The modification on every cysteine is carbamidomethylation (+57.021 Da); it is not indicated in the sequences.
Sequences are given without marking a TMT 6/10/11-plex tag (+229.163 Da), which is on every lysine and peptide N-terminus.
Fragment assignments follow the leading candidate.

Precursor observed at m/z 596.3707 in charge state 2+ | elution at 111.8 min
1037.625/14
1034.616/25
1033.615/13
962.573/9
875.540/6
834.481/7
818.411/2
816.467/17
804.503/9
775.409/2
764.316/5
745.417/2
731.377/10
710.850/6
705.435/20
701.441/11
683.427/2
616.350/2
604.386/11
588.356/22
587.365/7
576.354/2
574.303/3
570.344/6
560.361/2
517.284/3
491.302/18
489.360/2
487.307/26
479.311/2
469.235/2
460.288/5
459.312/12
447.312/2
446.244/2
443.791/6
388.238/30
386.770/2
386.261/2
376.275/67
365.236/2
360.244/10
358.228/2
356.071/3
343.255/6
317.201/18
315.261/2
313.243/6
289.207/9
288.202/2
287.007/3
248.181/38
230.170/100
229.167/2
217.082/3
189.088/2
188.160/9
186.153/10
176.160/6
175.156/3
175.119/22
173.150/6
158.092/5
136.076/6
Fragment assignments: 376.28: y1 +K, 491.30: y2 +D, 604.39: y3 +I, 705.44: y4 +T, 804.50: y5 +V, 875.54: y6 +A, 317.20: b1 +S, 388.24: b2 +A, 487.31: b3 +V, 588.36: b4 +T, 701.44: b5 +I, 816.47: b6 +D, 570.34: b4-H2O, 683.43: b5-H2O, 289.21: a1, 360.24: a2, 459.31: a3, 560.36: a4, 587.37: p-H2O++, 230.17: tag ion
Top hit: SAVTIDK
Assignment confidence: 0.99
Mods: only the fixed ones
Chemical formula: C47[13C]8H96N10[15N]2O16
Calculated mass: 1190.7276 Da
Error: -0.7 ppm
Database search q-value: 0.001
Protein match: Protein FAM185A (FAM185A, Q8N0U4)
Location: 218-224
Taxon: Homo sapiens
Residues whose order the peaks leave open: none
Probably mixed in: TDAVDSVVR, charge 2, m/z 595.83; its peaks: 175.12: y1, 446.24: b2, 460.29: y4, 517.28: b3, 616.35: b4, 731.38: b5, 745.42: y7, 818.41: b6

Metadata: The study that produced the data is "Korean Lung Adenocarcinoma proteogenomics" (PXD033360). The sample was prepared from Homo sapiens. The sample: material: lung tissue; clinical group: never-smoker lung adenocarcinoma without EGFR or ALK alteration; extract: tryptic peptides, high-pH reversed-phase fraction, global proteome; fraction: 22. Proteolysis: trypsin. Instrument: Q Exactive, HCD.